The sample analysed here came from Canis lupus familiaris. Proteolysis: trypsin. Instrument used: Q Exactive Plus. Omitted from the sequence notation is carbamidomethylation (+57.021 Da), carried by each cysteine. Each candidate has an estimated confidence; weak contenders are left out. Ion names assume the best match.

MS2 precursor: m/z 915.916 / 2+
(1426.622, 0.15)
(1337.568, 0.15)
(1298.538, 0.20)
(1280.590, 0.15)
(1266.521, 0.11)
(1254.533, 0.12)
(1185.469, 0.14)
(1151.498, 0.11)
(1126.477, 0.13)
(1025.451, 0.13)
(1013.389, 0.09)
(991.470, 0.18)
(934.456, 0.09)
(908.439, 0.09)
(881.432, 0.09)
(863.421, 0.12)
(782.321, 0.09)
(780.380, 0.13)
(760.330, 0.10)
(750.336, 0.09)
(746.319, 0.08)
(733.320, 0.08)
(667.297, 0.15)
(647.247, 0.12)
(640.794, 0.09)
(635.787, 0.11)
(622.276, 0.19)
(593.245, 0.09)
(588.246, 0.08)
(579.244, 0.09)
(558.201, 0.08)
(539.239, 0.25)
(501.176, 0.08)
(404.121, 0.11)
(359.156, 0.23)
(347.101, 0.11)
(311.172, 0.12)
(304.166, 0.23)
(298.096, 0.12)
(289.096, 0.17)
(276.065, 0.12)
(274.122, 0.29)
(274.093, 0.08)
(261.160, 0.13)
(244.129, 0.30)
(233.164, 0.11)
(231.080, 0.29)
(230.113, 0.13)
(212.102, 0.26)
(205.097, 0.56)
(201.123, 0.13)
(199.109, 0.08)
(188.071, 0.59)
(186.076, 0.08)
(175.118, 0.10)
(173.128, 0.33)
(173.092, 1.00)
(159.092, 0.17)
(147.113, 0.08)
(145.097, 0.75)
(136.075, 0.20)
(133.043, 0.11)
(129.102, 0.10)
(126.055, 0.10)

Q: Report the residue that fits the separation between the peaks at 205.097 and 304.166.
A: Peak-to-peak difference 99.069; matches valine (V), residue mass 99.068.

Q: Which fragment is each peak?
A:
205.097,y1
304.166,y2
173.092,b2
244.129,b3
359.156,b4
647.247,b7
760.330,b8
1025.451,b10
1185.469,b11
593.245,b11^2+
1426.622,b13
501.176,b5-H2O
558.201,b6-H2O
145.097,a2
289.096,internal CGA
347.101,internal ADC
404.121,internal ADCG
539.239,internal LQHC
133.043,imm. C(cam)
159.092,imm. W

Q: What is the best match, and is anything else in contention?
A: TAADCGALQHCLQTVW
Match confidence: confident, 99%

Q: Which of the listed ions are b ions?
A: b2, b3, b4, b7, b8, b10, b11 and b13.

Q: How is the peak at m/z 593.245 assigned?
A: What appears at m/z 593.245 is b11^2+, namely the first 11 residues (TAADCGALQHC), charge 2+.

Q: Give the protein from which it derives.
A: Prosaposin (A0A8C0N508), residues 38 to 53 (shared; other genes: 2).